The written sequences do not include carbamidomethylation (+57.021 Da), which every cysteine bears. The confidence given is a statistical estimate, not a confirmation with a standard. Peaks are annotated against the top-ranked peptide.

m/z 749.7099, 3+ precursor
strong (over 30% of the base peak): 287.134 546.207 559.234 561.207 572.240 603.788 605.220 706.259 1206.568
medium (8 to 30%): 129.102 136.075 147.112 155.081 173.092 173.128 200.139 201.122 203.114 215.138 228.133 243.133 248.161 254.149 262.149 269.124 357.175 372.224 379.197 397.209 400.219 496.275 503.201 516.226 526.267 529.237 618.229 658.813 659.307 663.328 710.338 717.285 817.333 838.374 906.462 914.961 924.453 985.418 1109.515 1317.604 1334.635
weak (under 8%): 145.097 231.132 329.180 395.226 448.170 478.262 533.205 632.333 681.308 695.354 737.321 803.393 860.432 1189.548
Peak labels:
147.112,y1 +K
248.161,y2 +T
395.226,y3 +F
526.267,y4 +M
663.328,y5 +H
1109.515,y9
1206.568,y10 +P
603.788,y10++
1334.635,y11 +Q
803.393,y14++ +ATV
173.092,b2 +AT
287.134,b3 +N
400.219,b4 +I
129.102,y1-H2O
231.132,y2-NH3
1189.548,y10-NH3
1317.604,y11-NH3
658.813,y11-H2O++
659.307,y11-NH3++
155.081,b2-H2O
269.124,b3-H2O
145.097,a2
372.224,a4
329.180,int TNI
357.175,int NIE
681.308,int PGQNFH
Interpretation: ATNIELATVQPGQNFHMFTK
Assignment confidence: 99%
Calculated monoisotopic mass: 2246.1154 Da; Precursor mass error: -3.3 ppm; Intensity explained: 39%; Protein match: Proteasome subunit alpha type-5 (PSMA5, P28066); Location: 212-231; Observed mass: 2246.108 Da

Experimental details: This sample is of Homo sapiens origin. The fragments were produced by HCD.